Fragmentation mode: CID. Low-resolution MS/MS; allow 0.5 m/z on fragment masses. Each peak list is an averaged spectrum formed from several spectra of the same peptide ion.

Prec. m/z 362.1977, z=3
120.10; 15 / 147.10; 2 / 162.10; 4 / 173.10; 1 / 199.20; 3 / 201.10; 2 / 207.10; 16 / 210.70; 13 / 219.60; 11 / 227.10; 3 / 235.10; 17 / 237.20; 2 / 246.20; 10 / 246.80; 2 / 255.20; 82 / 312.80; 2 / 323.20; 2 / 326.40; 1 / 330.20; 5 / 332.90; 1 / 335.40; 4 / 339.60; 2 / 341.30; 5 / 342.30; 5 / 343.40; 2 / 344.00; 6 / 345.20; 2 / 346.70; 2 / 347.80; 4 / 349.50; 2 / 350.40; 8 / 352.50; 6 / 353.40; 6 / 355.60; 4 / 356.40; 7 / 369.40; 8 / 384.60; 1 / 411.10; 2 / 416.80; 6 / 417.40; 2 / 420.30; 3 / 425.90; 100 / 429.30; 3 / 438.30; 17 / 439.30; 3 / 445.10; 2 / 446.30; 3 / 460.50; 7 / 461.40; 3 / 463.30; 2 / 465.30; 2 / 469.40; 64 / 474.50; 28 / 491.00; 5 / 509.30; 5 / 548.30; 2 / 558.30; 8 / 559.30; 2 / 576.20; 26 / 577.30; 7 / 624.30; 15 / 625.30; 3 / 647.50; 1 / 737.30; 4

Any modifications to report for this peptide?
No, none.

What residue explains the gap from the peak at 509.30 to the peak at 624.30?
A gap of 115.00 fits aspartate (D), residue mass 115.03.

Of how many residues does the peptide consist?
Length: 10 residues.

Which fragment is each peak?
y3 341.30, y4 438.30, y4++ 219.60, y5 509.30, y5++ 255.20, y6 624.30, y6++ 312.80, y7 737.30, y7++ 369.40, y8++ 425.90, y9++ 469.40, b2 235.10, b5 576.20, y3-H2O 323.20, b3-H2O 330.20, a2 207.10, Imm-F 120.10, y4 M+1 439.30, b5 M+1 577.30, y6 M+1 625.30

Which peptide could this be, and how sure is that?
{"FSLLDAPGHK": "99%"}